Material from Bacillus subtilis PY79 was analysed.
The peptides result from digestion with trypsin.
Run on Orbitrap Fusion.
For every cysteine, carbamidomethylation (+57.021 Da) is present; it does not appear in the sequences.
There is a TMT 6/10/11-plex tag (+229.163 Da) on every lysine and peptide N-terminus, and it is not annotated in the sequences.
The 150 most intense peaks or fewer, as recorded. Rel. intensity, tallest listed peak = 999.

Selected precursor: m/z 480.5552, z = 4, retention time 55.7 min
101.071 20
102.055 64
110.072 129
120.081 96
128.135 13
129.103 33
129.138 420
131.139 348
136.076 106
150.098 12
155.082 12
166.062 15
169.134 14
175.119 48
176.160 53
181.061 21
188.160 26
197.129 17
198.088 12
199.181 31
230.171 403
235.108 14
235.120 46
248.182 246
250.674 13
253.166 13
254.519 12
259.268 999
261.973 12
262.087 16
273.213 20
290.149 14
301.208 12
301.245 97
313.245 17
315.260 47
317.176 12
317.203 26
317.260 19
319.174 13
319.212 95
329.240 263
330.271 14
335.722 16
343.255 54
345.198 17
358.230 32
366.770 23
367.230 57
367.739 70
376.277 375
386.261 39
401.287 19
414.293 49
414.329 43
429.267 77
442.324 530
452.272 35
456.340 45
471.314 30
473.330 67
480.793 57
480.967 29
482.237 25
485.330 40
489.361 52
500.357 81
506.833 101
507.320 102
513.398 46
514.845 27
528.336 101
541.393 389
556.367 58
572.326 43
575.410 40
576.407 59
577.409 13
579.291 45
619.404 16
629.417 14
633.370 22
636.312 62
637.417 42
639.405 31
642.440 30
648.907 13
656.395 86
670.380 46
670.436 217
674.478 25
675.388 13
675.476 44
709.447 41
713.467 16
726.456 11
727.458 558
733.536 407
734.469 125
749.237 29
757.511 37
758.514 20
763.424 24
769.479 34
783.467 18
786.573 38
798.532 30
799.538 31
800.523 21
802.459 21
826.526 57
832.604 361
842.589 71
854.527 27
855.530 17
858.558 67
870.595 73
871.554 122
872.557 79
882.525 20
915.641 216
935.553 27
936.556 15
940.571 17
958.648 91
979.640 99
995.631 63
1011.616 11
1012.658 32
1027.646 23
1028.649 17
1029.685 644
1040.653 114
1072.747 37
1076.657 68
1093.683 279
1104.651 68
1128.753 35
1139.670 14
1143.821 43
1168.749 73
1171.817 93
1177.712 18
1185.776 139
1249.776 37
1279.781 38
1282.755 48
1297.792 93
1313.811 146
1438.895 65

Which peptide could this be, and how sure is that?
  VLVEGVNM[Oxidation]VKK (0.99)

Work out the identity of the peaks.
102.055 = imm E, 128.135 = tag reporter, 129.138 = tag reporter, 131.139 = tag reporter, 230.171 = cleaved tag, 301.245 = a(1), 329.240 = b(1), 376.277 = y(1), 414.329 = a(2), 442.324 = b(2), 513.398 = a(3), 541.393 = b(3), 642.440 = a(4), 670.436 = b(4), 709.447 = b(5)-H2O, 727.458 = b(5), 733.536 = y(2), 798.532 = a(6), 799.538 = a(6) iso1, 826.526 = b(6), 832.604 = y(3), 915.641 = y(4)-CH4SO, 940.571 = b(7), 979.640 = y(4), 1029.685 = y(5)-CH4SO, 1076.657 = y(5)-NH3, 1093.683 = y(5), 1128.753 = y(6)-CH4SO, 1185.776 = y(7)-CH4SO, 1249.776 = y(7)

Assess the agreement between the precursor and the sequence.
The computed m/z is 480.5546; the error is therefore +1.2 ppm.

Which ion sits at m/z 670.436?
Ion: b(4). m/z: 670.436. Corresponds to the first 4 residues (VLVE), charge 1+.